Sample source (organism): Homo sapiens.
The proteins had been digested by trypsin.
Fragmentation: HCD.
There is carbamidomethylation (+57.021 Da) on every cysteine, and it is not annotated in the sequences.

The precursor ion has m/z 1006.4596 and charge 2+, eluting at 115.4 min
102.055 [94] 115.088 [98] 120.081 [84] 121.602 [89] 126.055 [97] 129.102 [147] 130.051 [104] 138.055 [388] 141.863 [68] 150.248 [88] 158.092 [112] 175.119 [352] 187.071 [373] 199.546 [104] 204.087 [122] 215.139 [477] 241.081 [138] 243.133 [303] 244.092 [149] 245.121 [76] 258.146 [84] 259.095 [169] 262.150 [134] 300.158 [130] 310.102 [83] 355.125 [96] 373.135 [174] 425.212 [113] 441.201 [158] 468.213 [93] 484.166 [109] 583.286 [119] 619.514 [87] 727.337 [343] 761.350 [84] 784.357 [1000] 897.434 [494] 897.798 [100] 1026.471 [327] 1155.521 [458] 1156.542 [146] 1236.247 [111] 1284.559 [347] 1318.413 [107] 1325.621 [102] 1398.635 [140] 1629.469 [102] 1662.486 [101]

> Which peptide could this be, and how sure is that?
LEGGEELEEELGGSGTYSR
ID confidence: 99%

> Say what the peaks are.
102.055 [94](E immonium) 115.088 [98](unassigned) 120.081 [84](unassigned) 121.602 [89](unassigned) 126.055 [97](unassigned) 129.102 [147](unassigned) 130.051 [104](unassigned) 138.055 [388](unassigned) 141.863 [68](unassigned) 150.248 [88](unassigned) 158.092 [112](y(1)-NH3) 175.119 [352](y(1)) 187.071 [373](int EG) 199.546 [104](unassigned) 204.087 [122](unassigned) 215.139 [477](a(2)) 241.081 [138](unassigned) 243.133 [303](b(2)) 244.092 [149](int EGG) 245.121 [76](y(2)-NH3) 258.146 [84](unassigned) 259.095 [169](unassigned) 262.150 [134](y(2)) 300.158 [130](b(3)) 310.102 [83](unassigned) 355.125 [96](unassigned) 373.135 [174](int EGGE) 425.212 [113](y(3)) 441.201 [158](unassigned) 468.213 [93](b(5)-H2O) 484.166 [109](unassigned) 583.286 [119](y(5)) 619.514 [87](unassigned) 727.337 [343](y(7)) 761.350 [84](unassigned) 784.357 [1000](y(8)) 897.434 [494](y(9)) 897.798 [100](unassigned) 1026.471 [327](y(10)) 1155.521 [458](y(11)) 1156.542 [146](unassigned) 1236.247 [111](unassigned) 1284.559 [347](y(12)) 1318.413 [107](unassigned) 1325.621 [102](unassigned) 1398.635 [140](unassigned) 1629.469 [102](unassigned) 1662.486 [101](unassigned)

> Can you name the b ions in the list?
b2 and b3.

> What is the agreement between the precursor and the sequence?
The theoretical m/z is 1006.4582, which gives an error of +1.4 ppm.